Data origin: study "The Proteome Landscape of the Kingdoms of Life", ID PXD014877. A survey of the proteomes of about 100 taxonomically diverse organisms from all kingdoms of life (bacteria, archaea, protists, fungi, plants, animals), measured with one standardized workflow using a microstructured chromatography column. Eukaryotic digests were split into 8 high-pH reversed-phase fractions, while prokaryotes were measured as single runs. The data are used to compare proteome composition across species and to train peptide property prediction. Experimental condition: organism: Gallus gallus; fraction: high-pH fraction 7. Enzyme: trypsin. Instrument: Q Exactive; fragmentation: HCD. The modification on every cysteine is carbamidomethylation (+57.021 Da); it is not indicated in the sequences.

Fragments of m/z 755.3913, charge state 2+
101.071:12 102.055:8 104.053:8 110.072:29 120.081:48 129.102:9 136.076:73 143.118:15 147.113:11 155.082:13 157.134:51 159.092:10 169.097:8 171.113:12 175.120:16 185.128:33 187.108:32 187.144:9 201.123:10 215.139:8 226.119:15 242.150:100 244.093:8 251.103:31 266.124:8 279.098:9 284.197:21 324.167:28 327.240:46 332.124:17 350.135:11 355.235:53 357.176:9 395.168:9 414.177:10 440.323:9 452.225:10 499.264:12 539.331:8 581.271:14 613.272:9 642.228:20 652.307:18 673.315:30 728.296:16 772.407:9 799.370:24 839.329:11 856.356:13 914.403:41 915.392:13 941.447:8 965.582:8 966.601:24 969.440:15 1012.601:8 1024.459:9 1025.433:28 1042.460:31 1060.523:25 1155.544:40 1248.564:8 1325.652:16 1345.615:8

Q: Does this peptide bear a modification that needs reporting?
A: No, there is none to report.

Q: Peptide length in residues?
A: Number of residues: 14.

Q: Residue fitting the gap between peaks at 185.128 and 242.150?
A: The spacing of 57.022 matches glycine (G), whose residue mass is 57.021.

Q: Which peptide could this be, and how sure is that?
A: AIGLLQDFAEQHPA (prob. 99%)

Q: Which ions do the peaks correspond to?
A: 242.150 = b3; 355.235 = b4; 157.134 = a2; 120.081 = immonium F; 327.240 = a4; 914.403 = y8; 1155.544 = y10; 185.128 = b2; 187.108 = y2; 1042.460 = y9; 110.072 = immonium H; 1025.433 = y9-NH3; 324.167 = y3; 799.370 = y7; 284.197 = IGL internal; 652.307 = y6; 1325.652 = y12; 143.118 = IG-CO internal; 581.271 = y5; 101.071 = immonium Q; 171.113 = IG internal; 452.225 = y4; 395.168 = EQH internal; 1024.459 = y9-H2O; 357.176 = LQD internal; 266.124 = QH internal; 244.093 = QD internal; 102.055 = immonium E; 169.097 = y2-H2O

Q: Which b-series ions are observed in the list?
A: b2, b3 and b4.